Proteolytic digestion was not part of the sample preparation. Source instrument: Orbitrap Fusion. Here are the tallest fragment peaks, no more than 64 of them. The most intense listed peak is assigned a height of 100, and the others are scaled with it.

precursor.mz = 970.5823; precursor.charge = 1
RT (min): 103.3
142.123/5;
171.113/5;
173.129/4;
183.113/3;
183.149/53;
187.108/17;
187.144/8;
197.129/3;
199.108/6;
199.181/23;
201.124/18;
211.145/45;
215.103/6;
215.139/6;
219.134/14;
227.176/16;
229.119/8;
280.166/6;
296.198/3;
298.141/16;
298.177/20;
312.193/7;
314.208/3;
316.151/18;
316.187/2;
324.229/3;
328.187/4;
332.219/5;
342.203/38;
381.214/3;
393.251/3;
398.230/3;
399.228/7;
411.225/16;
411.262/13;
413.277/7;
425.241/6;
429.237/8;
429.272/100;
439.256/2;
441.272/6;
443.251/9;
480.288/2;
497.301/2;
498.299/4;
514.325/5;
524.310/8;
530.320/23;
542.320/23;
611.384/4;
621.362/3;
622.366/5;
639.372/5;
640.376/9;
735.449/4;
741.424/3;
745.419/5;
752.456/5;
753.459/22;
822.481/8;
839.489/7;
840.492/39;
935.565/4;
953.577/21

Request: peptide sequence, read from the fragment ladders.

Converting the precursor at m/z 970.5823 (1+) to neutral mass gives 969.575 Da.

Stepping through the y ions from the C-terminus, beginning from water plus a proton (19.018):
y2 219.134: +200.116 = a gap (could be L/I + S, or T + V, in either order)
y3 332.219: +113.085 = L/I
y4 429.272: +97.053 = P
y5 530.320: +101.048 = T
Delta mass, final y ion to intact peptide (MH+): 440.26 = unidentified residues

b ladder, starting at 1.007 for a proton, read from the N-terminus:
b2 227.176: +226.169 = possibly L/I + L/I
b3 342.203: +115.027 = D
b4 441.272: +99.069 = V
b5 542.320: +101.048 = T
b6 639.372: +97.052 = P
b7 752.456: +113.084 = L/I
b8 839.489: +87.033 = S
From the last b ion to the whole peptide (MH+, less water): 113.08 = L/I

Sequence with mass gaps: (226.169 Da)DVTPLSL. L is written for L/I.

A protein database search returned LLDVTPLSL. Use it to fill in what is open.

Gap 226.169 -> LL (226.168)
The whole peptide comes to 969.575 Da, against 969.575 measured.

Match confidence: secure, 99%
Assigned peaks:
y4: 429.272
b3: 342.203
a2: 199.181
y5: 530.320
b5: 542.320
int. VTP: 298.177
int. DVT: 316.151
y2-H2O: 201.124
b2: 227.176
int. DVT-H2O: 298.141
y2: 219.134
y4-H2O: 411.262
int. LDVT: 429.237
b5-H2O: 524.310
int. TPLS: 399.228
int. TPL: 312.193
a4: 413.277
b8: 839.489
int. VTP-H2O: 280.166
b4: 441.272
b7: 752.456
b6: 639.372
y3: 332.219
a5: 514.325
y6-H2O: 611.384
int. LDV: 328.187
a3: 314.208
b6-H2O: 621.362